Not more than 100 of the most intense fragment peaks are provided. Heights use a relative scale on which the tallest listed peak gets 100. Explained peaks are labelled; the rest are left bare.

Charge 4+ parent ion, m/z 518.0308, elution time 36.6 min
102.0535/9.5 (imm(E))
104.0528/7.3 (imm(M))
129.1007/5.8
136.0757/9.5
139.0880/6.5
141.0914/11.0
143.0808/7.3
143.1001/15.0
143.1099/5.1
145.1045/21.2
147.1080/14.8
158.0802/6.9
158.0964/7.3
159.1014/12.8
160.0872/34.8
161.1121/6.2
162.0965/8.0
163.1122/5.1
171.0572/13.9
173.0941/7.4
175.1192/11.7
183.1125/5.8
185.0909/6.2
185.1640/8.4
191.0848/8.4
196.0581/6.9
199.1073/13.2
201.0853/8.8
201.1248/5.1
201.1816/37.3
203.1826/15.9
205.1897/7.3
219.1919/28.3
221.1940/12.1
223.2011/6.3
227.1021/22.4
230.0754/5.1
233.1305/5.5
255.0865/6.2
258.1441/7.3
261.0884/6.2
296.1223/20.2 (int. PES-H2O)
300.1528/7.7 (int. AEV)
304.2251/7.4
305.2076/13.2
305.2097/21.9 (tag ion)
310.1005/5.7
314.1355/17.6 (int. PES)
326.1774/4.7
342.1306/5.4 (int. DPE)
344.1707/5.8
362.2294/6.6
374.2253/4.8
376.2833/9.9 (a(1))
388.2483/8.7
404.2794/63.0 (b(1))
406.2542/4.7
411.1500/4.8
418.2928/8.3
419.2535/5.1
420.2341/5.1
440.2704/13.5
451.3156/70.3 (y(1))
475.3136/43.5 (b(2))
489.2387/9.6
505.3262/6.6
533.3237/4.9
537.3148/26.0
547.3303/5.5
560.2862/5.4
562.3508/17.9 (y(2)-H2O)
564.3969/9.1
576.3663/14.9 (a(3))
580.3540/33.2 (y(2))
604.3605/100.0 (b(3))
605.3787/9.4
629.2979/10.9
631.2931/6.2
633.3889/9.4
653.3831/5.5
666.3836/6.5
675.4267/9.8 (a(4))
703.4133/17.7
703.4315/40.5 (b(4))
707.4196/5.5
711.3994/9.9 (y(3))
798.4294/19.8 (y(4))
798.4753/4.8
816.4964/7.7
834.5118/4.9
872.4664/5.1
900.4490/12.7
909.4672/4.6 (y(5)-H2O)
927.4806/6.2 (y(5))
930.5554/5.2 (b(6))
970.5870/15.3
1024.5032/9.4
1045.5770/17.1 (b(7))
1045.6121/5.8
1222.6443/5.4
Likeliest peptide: [iTRAQ8plex]-VAEVLNDPESMEK[iTRAQ8plex]
Match confidence: confident
Runners-up: -
Modifications: an iTRAQ 8-plex tag on the N-terminus and an iTRAQ 8-plex tag on K13 | Calculated monoisotopic mass: 2068.0972 Da | Mass error: -1.5 ppm | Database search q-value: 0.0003 | Organism: Mus musculus | Neutral mass: 2068.094 Da

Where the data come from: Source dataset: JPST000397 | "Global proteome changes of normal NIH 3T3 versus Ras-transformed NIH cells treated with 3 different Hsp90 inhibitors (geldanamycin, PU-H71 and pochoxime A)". The analysed material came from Mus musculus. Digestion: trypsin. Analysis was carried out on TripleTOF 5600.